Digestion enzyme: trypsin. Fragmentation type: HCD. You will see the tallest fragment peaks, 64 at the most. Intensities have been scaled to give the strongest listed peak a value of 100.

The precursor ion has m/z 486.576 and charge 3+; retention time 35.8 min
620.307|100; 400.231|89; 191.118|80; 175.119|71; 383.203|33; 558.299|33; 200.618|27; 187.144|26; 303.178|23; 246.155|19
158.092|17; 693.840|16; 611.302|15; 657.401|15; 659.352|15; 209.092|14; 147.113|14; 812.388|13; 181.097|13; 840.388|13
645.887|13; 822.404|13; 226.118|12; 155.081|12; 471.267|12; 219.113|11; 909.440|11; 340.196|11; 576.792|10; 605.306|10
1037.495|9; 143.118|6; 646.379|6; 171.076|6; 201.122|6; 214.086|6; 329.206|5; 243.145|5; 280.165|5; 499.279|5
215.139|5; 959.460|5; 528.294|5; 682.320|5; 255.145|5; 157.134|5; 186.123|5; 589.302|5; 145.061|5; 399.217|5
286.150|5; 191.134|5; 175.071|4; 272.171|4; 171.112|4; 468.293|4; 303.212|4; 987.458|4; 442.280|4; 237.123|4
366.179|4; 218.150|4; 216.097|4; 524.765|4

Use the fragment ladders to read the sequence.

The precursor at m/z 486.576 with charge 3+ has a neutral mass of 1456.706 Da.

The y series is read from the C-terminus and starts from water plus a proton (19.018):
y1 175.119: +156.101 = R
y2 246.155: +71.036 = A
y3 303.178: +57.023 = G
y4 400.231: +97.053 = P
y5 471.267: +71.036 = A
y6 558.299: +87.032 = S
y7 659.352: +101.053 = T
y8 822.404: +163.052 = Y
y9 909.440: +87.036 = S
Intact peptide (MH+) less the final y ion: 548.27 = a gap that this step does not resolve

Here is the b series, read from the N-terminus and starting from a proton (1.007):
b2 219.113: +218.106 = a gap that fits A + F (order open)
b ion 987.458: +768.345 = a gap that this step does not resolve

From b 219.113, y 909.440 and the neutral mass: 330.17 = a gap that this step does not resolve

These singly charged ions give only part of the sequence: [218.106][330.17]SYTSAPGAR.

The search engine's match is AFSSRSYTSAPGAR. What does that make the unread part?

AF weighs 218.106, for the gap of 218.106.
SSR weighs 330.165, for the gap of 330.17.
Total: 1456.706 Da calculated, 1456.706 Da from the precursor.

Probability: 99%
Labelled peaks: 175.119 (y1), 246.155 (y2), 303.178 (y3), 400.231 (y4), 200.618 (y4²⁺), 471.267 (y5), 558.299 (y6), 659.352 (y7), 822.404 (y8), 909.440 (y9), 576.792 (y11²⁺), 620.307 (y12²⁺), 693.840 (y13²⁺), 219.113 (b2), 987.458 (b9), 158.092 (y1-NH3), 286.150 (y3-NH3), 383.203 (y4-NH3), 524.765 (y10-NH3²⁺), 611.302 (y12-H2O²⁺), 191.118 (a2), 959.460 (a9), 155.081 (internal PG), 175.071 (internal SS), 226.118 (internal APG), 201.122 (y4²⁺+i)